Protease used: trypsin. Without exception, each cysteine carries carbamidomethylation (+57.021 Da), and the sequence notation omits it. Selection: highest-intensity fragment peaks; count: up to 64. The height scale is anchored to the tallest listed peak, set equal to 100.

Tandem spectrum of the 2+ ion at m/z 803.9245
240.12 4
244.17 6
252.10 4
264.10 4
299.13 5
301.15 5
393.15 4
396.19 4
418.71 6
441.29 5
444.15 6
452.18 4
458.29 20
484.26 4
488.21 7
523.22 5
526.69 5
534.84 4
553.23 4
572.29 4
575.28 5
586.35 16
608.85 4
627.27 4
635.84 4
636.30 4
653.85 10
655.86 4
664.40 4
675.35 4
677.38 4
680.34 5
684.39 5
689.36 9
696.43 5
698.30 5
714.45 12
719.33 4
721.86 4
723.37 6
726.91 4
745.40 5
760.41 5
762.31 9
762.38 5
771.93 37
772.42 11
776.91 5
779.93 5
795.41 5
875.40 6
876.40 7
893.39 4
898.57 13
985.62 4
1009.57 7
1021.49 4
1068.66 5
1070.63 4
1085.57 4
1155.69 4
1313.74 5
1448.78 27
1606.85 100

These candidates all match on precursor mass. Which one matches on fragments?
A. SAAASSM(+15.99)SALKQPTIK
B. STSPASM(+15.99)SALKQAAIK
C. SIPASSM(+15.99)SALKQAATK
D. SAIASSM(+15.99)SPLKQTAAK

Result: A, SAAASSM(+15.99)SALKQPTIK. Looking at matched b and y ions, we get 13 for A, 1 for B, 2 for C and 2 for D.

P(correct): 99%
What each peak is: y_4+ 458.29, y_5+ 586.35, y_6+ 714.45, y_8+ 898.57, y_9+ 985.62, y_12++ 653.85, y_13++ 689.36, y_14+ 1448.78, y_15++ 760.41, b_4+ 301.15, b_10+ 893.39, b_11+ 1021.49, b_12++ 575.28, y_6-H2O+ 696.43, y_13-CH4SO+ 1313.74, b_9-H2O+ 762.31, b_10-H2O+ 875.40, b_15-H2O++ 721.86, p-CH4SO++ 771.93, p-NH3++ 795.41, p+ 1606.85